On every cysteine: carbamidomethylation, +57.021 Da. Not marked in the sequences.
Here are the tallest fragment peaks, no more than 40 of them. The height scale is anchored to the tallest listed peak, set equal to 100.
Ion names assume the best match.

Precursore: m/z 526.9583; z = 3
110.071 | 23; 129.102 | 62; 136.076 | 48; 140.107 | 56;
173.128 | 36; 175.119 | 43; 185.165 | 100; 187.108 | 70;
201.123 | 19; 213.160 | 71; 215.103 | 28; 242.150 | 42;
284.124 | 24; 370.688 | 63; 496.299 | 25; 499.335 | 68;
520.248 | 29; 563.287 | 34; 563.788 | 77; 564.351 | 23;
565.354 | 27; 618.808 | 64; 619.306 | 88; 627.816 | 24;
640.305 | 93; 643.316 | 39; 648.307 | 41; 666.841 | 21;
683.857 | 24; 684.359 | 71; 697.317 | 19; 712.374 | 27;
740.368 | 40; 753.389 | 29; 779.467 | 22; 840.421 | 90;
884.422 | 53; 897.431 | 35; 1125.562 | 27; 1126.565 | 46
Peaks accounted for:
175.119 y1+ +R
496.299 y3+ +HK(+56.03)
712.374 y5+ +SE
884.422 y7+ +GD
1125.562 y9+ +GK(+56.03)
563.287 y9++
683.857 y11++ +LQ
213.160 b2+ +VL
618.808 y10-NH3++
185.165 a2+
110.071 H immonium
619.306 y10-NH3++ isotope
Matches:
* VLLQGK(+56.03)GDSEHK(+56.03)R | 90%
Error: +0.3 ppm; Cleavages seen: 6 of 12; Protein: Myosin-9 (MYH9, P35579); Position in protein: 1235-1247; Neutral mass: 1577.853 Da; Residues the ladder does not order: V1-L2, L3-Q4, G5-K6, G7-D8, S9-E10, H11-K12

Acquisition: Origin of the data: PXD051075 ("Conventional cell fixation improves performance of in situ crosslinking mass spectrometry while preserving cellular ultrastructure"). Organisms in this study: Escherichia coli and Homo sapiens. The sample: strain: A549; material: cells; treatment: no fixation; dose: 1 mM labeling reagent; time: 30 min labeling; medium: Ham's F-12K with 10% FBS. Protein cleavage by trypsin. Run on Orbitrap Eclipse, fragmented with HCD.